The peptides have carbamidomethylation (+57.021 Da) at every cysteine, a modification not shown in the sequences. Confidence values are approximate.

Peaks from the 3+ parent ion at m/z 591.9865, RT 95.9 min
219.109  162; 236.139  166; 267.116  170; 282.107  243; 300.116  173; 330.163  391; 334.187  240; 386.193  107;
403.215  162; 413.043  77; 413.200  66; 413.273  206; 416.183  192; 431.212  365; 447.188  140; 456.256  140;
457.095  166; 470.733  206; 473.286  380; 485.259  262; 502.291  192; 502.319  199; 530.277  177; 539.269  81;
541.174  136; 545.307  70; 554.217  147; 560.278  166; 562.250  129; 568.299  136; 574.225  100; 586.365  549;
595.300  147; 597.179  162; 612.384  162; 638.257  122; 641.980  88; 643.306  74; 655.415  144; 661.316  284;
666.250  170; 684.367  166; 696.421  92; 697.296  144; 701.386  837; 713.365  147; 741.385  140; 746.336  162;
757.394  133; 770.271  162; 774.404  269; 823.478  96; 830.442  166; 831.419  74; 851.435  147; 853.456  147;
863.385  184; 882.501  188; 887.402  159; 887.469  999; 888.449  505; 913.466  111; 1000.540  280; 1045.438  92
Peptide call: TTDIVMILGEDLGQLR
Probability: 99%
Modifications: none | Elemental formula: C76H132N20O26S | Precursor mass error: +1.9 ppm | Intensity explained: 43% | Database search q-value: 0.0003 | Measured neutral mass: 1772.938 Da
Fragment annotation: y_4 473.286, y_5 586.365, y_6 701.386, y_7 830.442, y_8 887.469, y_9 1000.540, b_4 431.212, b_5 530.277, b_6 661.316, b_7 774.404, y_4-17 456.256, y_6-17 684.367, b_3-18 300.116, b_4-18 413.200, b_6-18 643.306, a_4 403.215, internal-TDI 330.163

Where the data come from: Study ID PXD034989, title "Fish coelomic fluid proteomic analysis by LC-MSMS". Enzyme: trypsin. Mass spectrometer: timsTOF Pro.